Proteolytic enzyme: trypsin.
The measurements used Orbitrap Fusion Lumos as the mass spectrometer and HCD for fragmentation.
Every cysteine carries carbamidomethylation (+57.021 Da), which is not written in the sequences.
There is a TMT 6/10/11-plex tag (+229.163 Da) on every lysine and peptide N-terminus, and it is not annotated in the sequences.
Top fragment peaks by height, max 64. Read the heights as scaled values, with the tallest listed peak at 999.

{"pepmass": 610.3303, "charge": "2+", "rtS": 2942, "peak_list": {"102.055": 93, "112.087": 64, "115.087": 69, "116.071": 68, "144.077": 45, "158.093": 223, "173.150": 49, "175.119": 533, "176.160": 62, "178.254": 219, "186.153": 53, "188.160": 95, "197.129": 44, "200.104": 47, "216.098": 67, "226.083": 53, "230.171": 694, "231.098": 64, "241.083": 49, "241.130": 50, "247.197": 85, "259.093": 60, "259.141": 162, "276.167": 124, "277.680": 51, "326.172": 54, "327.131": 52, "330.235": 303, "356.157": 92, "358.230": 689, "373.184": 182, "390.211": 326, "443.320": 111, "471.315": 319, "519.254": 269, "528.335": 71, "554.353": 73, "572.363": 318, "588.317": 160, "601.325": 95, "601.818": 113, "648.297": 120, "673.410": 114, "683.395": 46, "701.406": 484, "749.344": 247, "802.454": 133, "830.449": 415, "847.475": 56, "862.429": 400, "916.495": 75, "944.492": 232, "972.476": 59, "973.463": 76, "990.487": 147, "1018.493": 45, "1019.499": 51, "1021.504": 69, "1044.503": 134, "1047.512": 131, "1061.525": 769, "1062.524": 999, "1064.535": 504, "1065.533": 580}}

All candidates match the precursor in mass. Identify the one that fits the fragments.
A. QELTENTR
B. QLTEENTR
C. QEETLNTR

B, that is, QLTEENTR.

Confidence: 99%
Ions assigned: 102.055 E immonium, 112.087 R-NH3 immonium, 158.093 y1-NH3, 175.119 y1, 216.098 int NT, 230.171 cleaved tag, 231.098 int TE, 241.083 int EE-H2O, 259.093 int EE, 259.141 y2-NH3, 276.167 y2, 330.235 a1, 358.230 b1, 373.184 y3-NH3, 390.211 y3, 443.320 a2, 471.315 b2, 519.254 y4, 554.353 b3-H2O, 572.363 b3, 601.325 precursor-H2O^2, 601.818 precursor-NH3^2, 648.297 y5, 673.410 a4, 683.395 b4-H2O, 701.406 b4, 749.344 y6, 802.454 a5, 830.449 b5, 862.429 y7, 916.495 a6, 944.492 b6